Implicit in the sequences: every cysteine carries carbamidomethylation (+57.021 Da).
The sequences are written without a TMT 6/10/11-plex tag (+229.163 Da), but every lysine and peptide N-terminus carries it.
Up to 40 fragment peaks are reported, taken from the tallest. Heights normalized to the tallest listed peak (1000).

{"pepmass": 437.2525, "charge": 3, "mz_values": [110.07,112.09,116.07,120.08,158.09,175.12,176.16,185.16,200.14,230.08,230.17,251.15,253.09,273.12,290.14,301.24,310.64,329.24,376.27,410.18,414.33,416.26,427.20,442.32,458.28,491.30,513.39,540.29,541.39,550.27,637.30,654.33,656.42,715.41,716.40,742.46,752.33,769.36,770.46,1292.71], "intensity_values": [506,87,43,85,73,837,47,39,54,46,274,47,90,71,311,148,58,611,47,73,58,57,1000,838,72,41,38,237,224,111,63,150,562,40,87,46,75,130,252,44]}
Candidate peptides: {"VLVDNLHDR": "99%"}
Molecular formula: C54[13C]4H97N16[15N]O17
Error: +0.3 ppm
Intensity explained: 89%
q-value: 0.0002
From protein: 2-hydroxyacyl-CoA lyase 2 (NEMVEDRAFT_v1g168076, A7S9N4)
Protein positions: 263-271
Organism: Nematostella vectensis
Fragment ions: 175.12 y1, 290.14 y2, 427.20 y3, 540.29 y4, 654.33 y5, 769.36 y6, 329.24 b1, 442.32 b2, 541.39 b3, 656.42 b4, 770.46 b5, 158.09 y1-NH3, 273.12 y2-NH3, 410.18 y3-NH3, 637.30 y5-NH3, 752.33 y6-NH3, 301.24 a1, 414.33 a2, 513.39 a3, 742.46 a5, 230.08 int. DN, 251.15 int. LH, 253.09 int. HD, 110.07 imm(H), 112.09 imm(R-NH3), 230.17 cleaved tag

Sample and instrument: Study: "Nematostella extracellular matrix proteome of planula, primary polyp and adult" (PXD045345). The sample was sourced from Nematostella vectensis. Protease used: trypsin. Mass spectrometer: Q Exactive.